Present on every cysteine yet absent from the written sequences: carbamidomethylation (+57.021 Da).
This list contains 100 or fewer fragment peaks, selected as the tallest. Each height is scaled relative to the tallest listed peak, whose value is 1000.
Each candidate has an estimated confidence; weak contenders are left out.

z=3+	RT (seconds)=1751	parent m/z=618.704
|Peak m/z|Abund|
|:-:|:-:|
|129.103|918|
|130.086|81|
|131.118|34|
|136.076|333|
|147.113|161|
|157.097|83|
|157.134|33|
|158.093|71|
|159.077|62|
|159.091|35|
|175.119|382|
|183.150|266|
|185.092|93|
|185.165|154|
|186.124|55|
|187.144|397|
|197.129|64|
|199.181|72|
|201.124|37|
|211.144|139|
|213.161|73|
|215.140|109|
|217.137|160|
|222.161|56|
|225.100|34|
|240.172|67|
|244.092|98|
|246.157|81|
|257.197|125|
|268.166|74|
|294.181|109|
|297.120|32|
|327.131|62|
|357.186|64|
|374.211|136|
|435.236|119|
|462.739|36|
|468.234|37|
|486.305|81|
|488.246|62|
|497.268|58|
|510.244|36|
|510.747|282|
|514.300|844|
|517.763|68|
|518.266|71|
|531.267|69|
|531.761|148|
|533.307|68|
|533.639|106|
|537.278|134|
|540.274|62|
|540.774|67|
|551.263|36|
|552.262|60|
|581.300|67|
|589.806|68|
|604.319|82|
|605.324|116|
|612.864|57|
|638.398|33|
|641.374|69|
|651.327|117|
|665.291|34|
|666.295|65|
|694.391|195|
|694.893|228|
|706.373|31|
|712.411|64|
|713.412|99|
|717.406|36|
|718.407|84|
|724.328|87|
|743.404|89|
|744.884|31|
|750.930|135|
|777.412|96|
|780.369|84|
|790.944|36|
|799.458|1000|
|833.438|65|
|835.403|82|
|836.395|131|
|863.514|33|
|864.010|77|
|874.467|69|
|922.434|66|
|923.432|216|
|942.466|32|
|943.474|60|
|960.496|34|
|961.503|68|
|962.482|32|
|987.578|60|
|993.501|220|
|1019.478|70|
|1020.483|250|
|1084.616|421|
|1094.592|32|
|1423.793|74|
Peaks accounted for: 175.119 is y1 +R, 514.300 is y4 +PIE, 612.864 is y10(2+), 694.391 is y11(2+) +Y, 750.930 is y12(2+) +I, 799.458 is y13(2+) +P, 533.307 is y13(3+), 863.514 is y14(2+) +K, 257.197 is b2 +KK, 129.103 is b2(2+), 158.093 is y1-NH3, 497.268 is y4-NH3, 1094.592 is y9-NH3, 790.944 is y13-NH3(2+), 240.172 is b2-NH3, 374.211 is PIY internal, 136.076 is Y immonium, 533.639 is y13(3+)+i, 694.893 is y11(2+)+i
Interpretation: KKPIYINVIRDPIER (near certain)
Modified residues: none; Matched intensity: 39%; Cleavages seen: 7 of 14; Species: Mus musculus; Precursor neutral mass: 1853.090 Da; Residues the ladder does not order: I6-D11, P12-E14

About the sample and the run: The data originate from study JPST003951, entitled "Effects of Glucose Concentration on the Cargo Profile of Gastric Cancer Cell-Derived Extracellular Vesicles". The sample under study is from Mus musculus. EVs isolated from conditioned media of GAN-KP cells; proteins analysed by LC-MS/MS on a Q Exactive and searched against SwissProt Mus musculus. The enzyme used for digestion was trypsin. Spectra were acquired on Q Exactive.